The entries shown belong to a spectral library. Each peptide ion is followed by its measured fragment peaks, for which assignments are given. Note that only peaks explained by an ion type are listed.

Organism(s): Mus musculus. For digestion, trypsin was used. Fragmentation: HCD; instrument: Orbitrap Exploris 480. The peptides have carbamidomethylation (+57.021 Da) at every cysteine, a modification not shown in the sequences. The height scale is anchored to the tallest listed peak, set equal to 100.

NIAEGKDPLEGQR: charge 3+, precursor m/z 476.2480
<pre>
175.119|27 = y1
200.139|82 = a2
228.134|13 = b2
298.656|10 = b6-NH3++
301.151|9 = int GKD
360.198|21 = y3
489.241|23 = y4
500.262|9 = y9++
555.785|7 = y10-H2O++
596.304|21 = b6-NH3
600.305|10 = y11++
602.328|7 = y5
699.378|100 = y6
711.335|9 = b7-NH3
814.405|28 = y7
999.525|9 = y9
</pre>
Confidence in the match: confident

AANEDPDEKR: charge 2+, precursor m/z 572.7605
<pre>
115.087|23 = a2
143.082|16 = b2
175.119|17 = y1
216.098|7 = int NE-CO
244.093|15 = int NE
257.125|9 = b3
303.213|12 = y2
564.243|12 = precursor-NH3++
644.337|100 = y5
759.366|19 = y6
888.394|11 = y7
1002.432|16 = y8
</pre>
Confidence in the match: probable

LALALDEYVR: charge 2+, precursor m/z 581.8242
<pre>
136.076|57 = immonium Y
157.133|77 = a2
158.093|7 = y1-NH3
175.119|46 = y1
185.128|89 = b2
201.124|11 = int LD-CO
229.119|6 = int LD
256.167|10 = int ALA
298.212|24 = b3
369.251|7 = b4
437.251|16 = y3
566.293|48 = y4
681.319|51 = y5
794.403|68 = y6
865.441|100 = y7
978.526|54 = y8
1049.559|25 = y9
</pre>
Confidence in the match: confident

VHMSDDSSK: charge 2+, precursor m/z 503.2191
<pre>
110.071|68 = immonium H
129.102|100 = y1-H2O
130.086|26 = y1-NH3
147.113|39 = y1
209.140|20 = a2
234.145|13 = y2
237.135|66 = b2
318.095|7 = int SDD
321.177|30 = y3
368.175|11 = b3
436.206|18 = y4
453.685|92 = y8++
471.169|10 = int HMSD
551.230|9 = y5
638.262|41 = y6
751.297|10 = y7-H2O
769.301|88 = y7
</pre>
Confidence in the match: confident